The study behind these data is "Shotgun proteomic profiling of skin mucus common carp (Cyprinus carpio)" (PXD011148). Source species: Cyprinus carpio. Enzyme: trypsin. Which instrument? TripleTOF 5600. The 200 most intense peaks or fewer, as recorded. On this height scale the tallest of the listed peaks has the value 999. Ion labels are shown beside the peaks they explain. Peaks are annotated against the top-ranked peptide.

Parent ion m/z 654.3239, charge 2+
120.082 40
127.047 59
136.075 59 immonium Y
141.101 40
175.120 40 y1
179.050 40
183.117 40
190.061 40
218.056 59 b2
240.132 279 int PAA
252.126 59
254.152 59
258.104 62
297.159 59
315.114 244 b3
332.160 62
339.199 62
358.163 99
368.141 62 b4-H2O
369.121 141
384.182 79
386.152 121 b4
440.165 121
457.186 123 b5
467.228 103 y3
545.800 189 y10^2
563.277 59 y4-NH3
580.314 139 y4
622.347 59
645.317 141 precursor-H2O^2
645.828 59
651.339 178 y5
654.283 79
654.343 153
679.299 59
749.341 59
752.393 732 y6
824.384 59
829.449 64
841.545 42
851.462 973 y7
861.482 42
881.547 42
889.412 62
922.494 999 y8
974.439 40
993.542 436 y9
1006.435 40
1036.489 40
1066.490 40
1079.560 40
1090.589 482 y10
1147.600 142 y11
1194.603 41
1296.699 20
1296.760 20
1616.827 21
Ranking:
1. C(+57.02)GPAAVTAIYER [99%]
Modifications: carbamidomethylation on C1 | Chemical formula: C56H90N16O18S | Monoisotopic mass: 1306.6340 Da | Precursor error: -0.6 ppm | Backbone bonds with an ion: 10 of 11 | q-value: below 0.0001 | Precursor neutral mass: 1306.633 Da | Residues whose order the peaks leave open: Y10-E11